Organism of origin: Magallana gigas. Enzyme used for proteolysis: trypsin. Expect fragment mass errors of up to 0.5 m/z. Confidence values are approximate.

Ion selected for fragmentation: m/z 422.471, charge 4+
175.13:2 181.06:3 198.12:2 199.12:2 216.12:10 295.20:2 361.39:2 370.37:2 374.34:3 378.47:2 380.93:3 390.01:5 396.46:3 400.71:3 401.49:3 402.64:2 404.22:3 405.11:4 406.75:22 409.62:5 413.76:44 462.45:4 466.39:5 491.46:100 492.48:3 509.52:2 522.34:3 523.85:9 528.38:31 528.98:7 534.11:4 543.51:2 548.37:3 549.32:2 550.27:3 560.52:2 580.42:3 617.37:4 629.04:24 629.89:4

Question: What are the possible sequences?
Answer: SQSKPLDIMHEVFR
Conf.: 0.99
Alternatives: nothing close

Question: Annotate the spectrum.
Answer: 175.13 [y1] | 199.12 [b2-NH3] | 216.12 [b2] | 413.76 [y10-H2O(3+)] | 466.39 [y7(2+)] | 491.46 [y12(3+)] | 523.85 [y8(2+)] | 528.38 [b5] | 550.27 [y4] | 580.42 [y9(2+)] | 629.04 [y10(2+)]

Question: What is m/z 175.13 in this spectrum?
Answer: Identity of m/z 175.13: y1 - the last residue (R), charge 1+.

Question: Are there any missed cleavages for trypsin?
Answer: Zero.

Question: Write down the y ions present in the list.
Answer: y1, y4, y7, y8, y9, y10 and y12.

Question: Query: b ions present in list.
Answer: b2 and b5.